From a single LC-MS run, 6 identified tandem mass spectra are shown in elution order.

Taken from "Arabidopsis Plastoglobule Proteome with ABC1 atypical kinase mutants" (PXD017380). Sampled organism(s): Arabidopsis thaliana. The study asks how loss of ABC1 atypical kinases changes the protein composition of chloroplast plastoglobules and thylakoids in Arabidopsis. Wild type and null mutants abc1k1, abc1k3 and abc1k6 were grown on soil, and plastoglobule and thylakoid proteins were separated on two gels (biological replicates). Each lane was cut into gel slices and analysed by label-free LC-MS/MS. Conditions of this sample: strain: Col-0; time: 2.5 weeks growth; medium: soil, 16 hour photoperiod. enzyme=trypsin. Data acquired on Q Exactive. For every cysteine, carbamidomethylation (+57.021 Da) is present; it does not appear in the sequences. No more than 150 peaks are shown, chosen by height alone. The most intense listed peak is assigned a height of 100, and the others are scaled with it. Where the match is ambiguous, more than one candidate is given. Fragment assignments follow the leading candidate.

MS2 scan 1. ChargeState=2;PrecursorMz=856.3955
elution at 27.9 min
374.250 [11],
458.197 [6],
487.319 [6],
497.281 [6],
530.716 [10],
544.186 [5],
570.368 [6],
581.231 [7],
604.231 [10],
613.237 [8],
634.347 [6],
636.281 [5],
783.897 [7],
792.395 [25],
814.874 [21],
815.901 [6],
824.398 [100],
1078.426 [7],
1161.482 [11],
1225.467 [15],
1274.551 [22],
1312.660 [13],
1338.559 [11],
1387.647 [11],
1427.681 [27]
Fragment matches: 487.319 y4, 634.347 y5, 1312.660 y12, 1427.681 y13, 544.186 b5, 1078.426 b10, 1225.467 b11, 613.237 b11^2+, 1338.559 b12, 530.716 b10-18^2+, 604.231 b11-18^2+, 1274.551 b12-64, 824.398 precursor-64^2+
Candidate peptides:
- HM(+15.99)DGSGVNTYM(+15.99)LINK 90%

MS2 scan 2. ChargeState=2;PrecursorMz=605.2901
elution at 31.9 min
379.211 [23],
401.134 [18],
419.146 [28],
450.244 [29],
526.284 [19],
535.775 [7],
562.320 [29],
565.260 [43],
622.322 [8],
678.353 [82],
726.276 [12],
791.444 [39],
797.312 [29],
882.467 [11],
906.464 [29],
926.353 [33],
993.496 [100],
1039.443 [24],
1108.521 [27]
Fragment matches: 450.244 y4, 565.260 y5, 678.353 y6, 791.444 y7, 906.464 y8, 993.496 y9, 1108.521 y10, 419.146 b4, 401.134 b4-18
Candidate peptides:
- TDSDIIDATMK 99%

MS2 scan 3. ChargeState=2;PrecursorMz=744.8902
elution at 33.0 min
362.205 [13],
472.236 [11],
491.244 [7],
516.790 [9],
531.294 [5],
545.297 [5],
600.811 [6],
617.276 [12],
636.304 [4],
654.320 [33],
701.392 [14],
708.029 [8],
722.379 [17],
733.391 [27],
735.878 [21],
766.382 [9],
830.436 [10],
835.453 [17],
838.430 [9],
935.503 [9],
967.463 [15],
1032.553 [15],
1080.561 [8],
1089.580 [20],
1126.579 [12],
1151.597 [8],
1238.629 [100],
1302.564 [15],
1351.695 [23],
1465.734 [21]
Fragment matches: 362.205 y3, 491.244 y4, 654.320 y5, 838.430 y7, 967.463 y8, 1080.561 y9, 1151.597 y10, 1238.629 y11, 1351.695 y12, 722.379 b7, 835.453 b8, 636.304 y5-18, 735.878 precursor-18^2+
Candidate peptides:
- HLSALEAIYESQK 99%

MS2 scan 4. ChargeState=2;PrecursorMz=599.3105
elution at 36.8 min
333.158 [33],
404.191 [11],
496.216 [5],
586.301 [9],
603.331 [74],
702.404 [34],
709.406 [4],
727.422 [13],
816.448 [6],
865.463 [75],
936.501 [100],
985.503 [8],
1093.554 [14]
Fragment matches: 603.331 y5, 702.404 y6, 865.463 y7, 936.501 y8, 333.158 b3, 496.216 b4, 586.301 y5-17
Candidate peptides:
- NFAYVPMLSR 90%

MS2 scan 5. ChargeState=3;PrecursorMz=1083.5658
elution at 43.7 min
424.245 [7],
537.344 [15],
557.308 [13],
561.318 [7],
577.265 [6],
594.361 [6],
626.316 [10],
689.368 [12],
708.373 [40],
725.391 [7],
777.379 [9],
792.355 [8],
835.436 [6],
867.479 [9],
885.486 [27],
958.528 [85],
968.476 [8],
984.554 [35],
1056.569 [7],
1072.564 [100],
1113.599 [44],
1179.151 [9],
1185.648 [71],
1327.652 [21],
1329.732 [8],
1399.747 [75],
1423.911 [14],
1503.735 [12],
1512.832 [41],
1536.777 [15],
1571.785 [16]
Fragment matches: 958.528 y9, 1072.564 y10, 1185.648 y11, 1399.747 y13, 1512.832 y14, 537.344 b5, 594.361 b6, 885.486 b9, 984.554 b10, 1113.599 b11, 867.479 b9-18, 1571.785 b16-18, 626.316 PATQEV internal
Candidate peptides:
- VPNLIGGSFVESQSSSFIDVINPATQEVVSK 90%

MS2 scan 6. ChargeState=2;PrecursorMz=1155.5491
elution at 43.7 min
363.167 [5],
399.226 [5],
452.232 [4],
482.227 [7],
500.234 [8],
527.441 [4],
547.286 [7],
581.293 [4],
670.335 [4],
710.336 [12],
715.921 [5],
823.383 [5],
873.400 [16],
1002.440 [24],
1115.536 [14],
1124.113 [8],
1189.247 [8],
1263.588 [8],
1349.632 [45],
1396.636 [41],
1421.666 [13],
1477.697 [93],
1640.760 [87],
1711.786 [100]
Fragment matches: 710.336 y6, 873.400 y7, 1002.440 y8, 1115.536 y9, 1349.632 y11, 1477.697 y13, 1640.760 y14, 1711.786 y15, 500.234 b5, 670.335 b7, 482.227 b5-18, 581.293 b6-18, 363.167 AYGA internal, 399.226 IGEV internal
Candidate peptides:
- EAIGEVAYGASFIEYYAEEAK 90%